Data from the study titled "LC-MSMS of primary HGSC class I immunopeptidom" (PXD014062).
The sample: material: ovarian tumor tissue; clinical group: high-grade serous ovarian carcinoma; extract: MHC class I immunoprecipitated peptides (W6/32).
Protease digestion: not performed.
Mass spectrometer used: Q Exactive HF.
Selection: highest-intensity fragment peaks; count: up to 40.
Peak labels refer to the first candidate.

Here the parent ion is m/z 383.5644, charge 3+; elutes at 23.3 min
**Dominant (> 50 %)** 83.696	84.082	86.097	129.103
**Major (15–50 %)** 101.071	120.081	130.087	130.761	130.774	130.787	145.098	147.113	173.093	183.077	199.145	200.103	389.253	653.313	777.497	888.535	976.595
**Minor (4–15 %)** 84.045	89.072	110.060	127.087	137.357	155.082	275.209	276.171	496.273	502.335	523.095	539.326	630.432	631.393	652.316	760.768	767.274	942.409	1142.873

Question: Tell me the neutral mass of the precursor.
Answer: 1147.671 Da, calculated as (m/z − 1.00728) × 3.

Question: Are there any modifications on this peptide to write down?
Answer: No modifications to list.

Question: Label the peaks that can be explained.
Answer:
84.045 immonium Q-NH3
84.082 immonium K-NH3
86.097 immonium L/I
101.071 immonium Q
120.081 immonium F
129.103 y1-H2O
130.087 y1-NH3
145.098 a2
147.113 y1
155.082 b2-H2O
173.093 b2
200.103 internal AQ
275.209 y2
276.171 internal FK
389.253 y3
502.335 y4
539.326 y9^2+
630.432 y5
777.497 y6
888.535 y7-NH3
976.595 y8

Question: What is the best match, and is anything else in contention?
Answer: ATAQFKINKK (0.99)

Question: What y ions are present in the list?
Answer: y1, y2, y3, y4, y5, y6, y8 and y9.